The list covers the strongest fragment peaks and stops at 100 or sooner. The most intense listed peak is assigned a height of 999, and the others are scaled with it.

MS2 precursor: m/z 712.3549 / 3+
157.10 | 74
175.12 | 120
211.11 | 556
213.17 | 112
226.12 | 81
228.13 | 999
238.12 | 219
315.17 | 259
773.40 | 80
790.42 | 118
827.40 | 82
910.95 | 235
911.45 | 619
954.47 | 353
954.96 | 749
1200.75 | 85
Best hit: VQSPAGYQVAQTDATTRGER
Assignment confidence: tentative, 60%
Other possibilities: anything else (tentative, 40%)
Observed mass: 2134.043 Da
Assigned peaks: 175.12 is y1; 211.11 is b2-17; 226.12 is internal PAG; 228.13 is b2; 315.17 is b3; 790.42 is y7; 910.95 is y17^2; 954.47 is y18^2

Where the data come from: Sample: Microbacterium sp. Recorded for this sample: strain: Viu2A. Digestion enzyme: trypsin. Data acquired on Q Exactive HF.